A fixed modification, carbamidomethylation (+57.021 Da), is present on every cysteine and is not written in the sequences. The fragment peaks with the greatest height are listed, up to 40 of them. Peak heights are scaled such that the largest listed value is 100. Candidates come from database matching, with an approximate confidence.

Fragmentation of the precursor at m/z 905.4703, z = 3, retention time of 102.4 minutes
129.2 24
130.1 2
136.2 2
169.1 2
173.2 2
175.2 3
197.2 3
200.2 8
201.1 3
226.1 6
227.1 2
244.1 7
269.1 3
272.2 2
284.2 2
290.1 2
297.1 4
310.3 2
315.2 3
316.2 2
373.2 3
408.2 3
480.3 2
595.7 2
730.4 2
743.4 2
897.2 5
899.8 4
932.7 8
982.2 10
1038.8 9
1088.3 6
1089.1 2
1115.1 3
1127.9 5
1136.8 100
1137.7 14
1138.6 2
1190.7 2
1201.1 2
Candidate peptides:
- ENAKPVIVATQMLESMIENSRPTR - almost certain, 99%
Mods: none
Molecular formula: C114H196N34O38S2
Monoisotopic mass: 2713.3891 Da
Precursor error: -0.0 ppm
Matched intensity: 64%
Bonds covered: 12 of 23
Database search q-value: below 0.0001
Species: Mycolicibacterium smegmatis
Stretches of unproven order: E1-N2, T10-E14, S15-E18, N19-R21, P22-T23
Annotated peaks:
129.2 24 none
130.1 2 none
136.2 2 none
169.1 2 none
173.2 2 none
175.2 3 y1
197.2 3 none
200.2 8 none
201.1 3 none
226.1 6 b2-H2O
227.1 2 none
244.1 7 b2
269.1 3 none
272.2 2 none
284.2 2 none
290.1 2 none
297.1 4 b3-H2O
310.3 2 none
315.2 3 b3
316.2 2 none
373.2 3 y3
408.2 3 none
480.3 2 none
595.7 2 none
730.4 2 y6
743.4 2 none
897.2 5 y15++
899.8 4 precursor-H2O+++
932.7 8 y16++
982.2 10 y17++
1038.8 9 y18++
1088.3 6 y19++
1089.1 2 none
1115.1 3 none
1127.9 5 none
1136.8 100 y20++
1137.7 14 none
1138.6 2 none
1190.7 2 y10
1201.1 2 none

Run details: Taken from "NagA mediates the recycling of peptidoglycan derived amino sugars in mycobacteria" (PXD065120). The sample under study is from Mycolicibacterium smegmatis. Sample conditions: material: whole cells; medium: Middlebrook 7H9; time: mid-exponential phase (OD600 0.8); genotype: nagA deletion mutant. Proteolysis: trypsin. Run on Orbitrap Fusion. Fragment m/z values are accurate only to about 0.5.